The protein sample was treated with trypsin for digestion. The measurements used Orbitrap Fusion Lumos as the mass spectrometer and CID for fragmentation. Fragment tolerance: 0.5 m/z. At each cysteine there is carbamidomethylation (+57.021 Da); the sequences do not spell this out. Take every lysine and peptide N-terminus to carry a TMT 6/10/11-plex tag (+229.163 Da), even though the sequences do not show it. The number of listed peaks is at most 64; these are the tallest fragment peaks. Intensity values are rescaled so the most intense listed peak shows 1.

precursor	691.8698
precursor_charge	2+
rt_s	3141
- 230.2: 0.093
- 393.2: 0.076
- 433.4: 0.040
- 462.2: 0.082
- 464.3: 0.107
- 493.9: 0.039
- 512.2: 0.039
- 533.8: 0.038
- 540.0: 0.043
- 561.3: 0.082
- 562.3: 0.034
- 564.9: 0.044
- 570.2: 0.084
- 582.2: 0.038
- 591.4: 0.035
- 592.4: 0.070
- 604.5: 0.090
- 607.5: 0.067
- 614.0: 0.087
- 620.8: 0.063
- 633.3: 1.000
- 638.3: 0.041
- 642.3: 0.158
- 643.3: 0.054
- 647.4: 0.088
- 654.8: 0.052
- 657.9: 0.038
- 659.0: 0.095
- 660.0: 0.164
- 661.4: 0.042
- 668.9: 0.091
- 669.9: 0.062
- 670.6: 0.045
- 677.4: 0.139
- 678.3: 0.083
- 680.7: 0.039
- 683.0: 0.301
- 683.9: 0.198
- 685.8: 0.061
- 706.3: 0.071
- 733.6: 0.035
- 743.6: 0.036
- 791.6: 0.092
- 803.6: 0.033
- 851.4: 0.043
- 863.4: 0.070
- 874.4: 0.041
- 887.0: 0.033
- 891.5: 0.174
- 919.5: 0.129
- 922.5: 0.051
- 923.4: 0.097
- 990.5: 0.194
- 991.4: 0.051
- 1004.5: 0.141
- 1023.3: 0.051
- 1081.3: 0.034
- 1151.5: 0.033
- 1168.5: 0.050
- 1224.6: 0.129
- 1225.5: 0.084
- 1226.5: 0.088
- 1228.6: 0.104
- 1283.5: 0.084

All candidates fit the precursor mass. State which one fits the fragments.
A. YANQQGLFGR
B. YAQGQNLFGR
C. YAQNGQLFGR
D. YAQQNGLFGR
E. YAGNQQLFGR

C, peptide YAQNGQLFGR.

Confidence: secure, 99%
Fragment ions: 393.2: b1+, 464.3: b2+, 592.4: b3+, 677.4: y6+, 683.0: precursor-H2O++, 706.3: b4+, 791.6: y7+, 874.4: b6-NH3+, 891.5: b6+, 919.5: y8+, 990.5: y9+, 991.4: y9+ M+1, 1004.5: b7+